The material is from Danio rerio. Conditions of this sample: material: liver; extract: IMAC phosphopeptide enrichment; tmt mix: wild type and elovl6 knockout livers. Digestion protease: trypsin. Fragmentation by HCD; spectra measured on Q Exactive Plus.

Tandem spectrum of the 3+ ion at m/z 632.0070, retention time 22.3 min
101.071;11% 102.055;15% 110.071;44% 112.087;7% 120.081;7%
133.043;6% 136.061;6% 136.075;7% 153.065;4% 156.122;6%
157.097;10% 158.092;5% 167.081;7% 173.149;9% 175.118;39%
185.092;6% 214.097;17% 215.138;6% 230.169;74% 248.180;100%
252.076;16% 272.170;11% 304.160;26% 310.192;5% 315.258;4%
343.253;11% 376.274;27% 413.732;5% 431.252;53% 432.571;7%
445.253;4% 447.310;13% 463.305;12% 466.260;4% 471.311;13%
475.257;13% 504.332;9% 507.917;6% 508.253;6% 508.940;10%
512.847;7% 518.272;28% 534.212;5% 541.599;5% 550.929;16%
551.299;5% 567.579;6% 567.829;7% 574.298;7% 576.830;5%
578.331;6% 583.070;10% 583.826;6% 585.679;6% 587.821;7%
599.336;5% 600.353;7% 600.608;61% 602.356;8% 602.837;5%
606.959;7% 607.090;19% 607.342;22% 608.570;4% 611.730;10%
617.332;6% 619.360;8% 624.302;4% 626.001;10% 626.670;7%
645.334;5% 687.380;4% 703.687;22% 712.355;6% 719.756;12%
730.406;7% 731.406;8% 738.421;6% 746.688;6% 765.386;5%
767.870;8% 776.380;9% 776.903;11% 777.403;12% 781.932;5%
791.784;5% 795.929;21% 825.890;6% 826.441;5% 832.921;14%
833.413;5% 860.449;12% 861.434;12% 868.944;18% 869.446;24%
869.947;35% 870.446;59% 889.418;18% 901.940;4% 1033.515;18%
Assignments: 175.118 [y1]; 304.160 [y2]; 431.252 [y5²⁺]; 712.355 [y10²⁺]; 776.380 [y11²⁺]; 343.253 [b1]; 471.311 [b2]; 602.356 [b3]; 730.406 [b4]; 1033.515 [b7]; 731.406 [b9²⁺]; 795.929 [b10²⁺]; 860.449 [b11²⁺]; 158.092 [y1-NH3]; 767.870 [y11-NH3²⁺]; 315.258 [a1]; 626.001 [precursor-H2O³⁺]; 101.071 [imm. Q]; 102.055 [imm. E]; 112.087 [imm. R-NH3]; 230.169 [intact tag]
Sequence: [TMT6plex]-LQMQSTDAK[TMT6plex]EER
Confidence: very high, 99%
PTMs: a TMT 6/10/11-plex tag on the N-terminus and a TMT 6/10/11-plex tag on K9; Formula: C73[13C]8H138N20[15N]2O27S; Theoretical neutral mass: 1893.0032 Da; Error: -2.1 ppm; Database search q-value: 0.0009; Precursor neutral mass: 1892.999 Da; Residues whose order the peaks leave open: S5-D7, A8-K9